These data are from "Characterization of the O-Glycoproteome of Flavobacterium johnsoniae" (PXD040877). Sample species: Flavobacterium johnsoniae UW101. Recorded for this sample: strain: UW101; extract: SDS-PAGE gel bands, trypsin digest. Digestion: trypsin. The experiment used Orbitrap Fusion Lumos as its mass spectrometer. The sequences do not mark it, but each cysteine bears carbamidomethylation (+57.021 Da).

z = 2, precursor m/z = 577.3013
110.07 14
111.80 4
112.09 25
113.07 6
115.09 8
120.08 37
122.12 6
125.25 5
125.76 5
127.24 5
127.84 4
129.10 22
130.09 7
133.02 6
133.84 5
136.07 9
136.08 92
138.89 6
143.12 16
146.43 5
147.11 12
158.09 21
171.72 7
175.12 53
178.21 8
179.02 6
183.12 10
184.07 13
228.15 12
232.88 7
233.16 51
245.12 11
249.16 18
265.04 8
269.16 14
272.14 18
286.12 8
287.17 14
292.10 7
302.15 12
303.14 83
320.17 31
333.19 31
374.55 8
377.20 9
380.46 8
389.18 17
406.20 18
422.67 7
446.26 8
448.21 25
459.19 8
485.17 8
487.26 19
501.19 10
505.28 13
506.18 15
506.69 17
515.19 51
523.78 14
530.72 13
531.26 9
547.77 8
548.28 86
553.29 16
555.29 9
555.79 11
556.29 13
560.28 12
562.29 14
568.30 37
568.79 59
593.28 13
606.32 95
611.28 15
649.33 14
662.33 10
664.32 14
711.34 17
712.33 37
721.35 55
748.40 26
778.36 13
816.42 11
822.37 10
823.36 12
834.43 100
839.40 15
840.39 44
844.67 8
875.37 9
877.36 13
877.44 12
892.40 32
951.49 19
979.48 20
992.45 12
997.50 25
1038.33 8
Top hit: YRIDTVSGSR, probability 99%
Elemental formula: C48H80N16O17; Calculated monoisotopic mass: 1152.5887 Da; Mass error: -0.6 ppm; Protein match: RemA (remA, A5FLS4); Location: 123-132; Taxon: Flavobacterium johnsoniae; Measured neutral mass: 1152.588 Da
Annotated peaks:
imm R-NH3: 112.09
imm Y: 136.08
y1-NH3+: 158.09
y1+: 175.12
y2-NH3+: 245.12
y3-NH3+: 302.15
b2-NH3+: 303.14
b2+: 320.17
y4-NH3+: 389.18
y4+: 406.20
y5-H2O+: 487.26
y5+: 505.28
b4-NH3+: 531.26
b4+: 548.28
parent-H2O++: 568.30
y6+: 606.32
b5+: 649.33
y7+: 721.35
b6+: 748.40
y8-H2O+: 816.42
y8+: 834.43
a9+: 951.49
b9+: 979.48
Probably co-isolated: FLNNASETEK (2+), giving y1+ 147.11, y3+ 377.20, y5+ 593.28, y6+ 664.32, y7+ 778.36, y8+ 892.40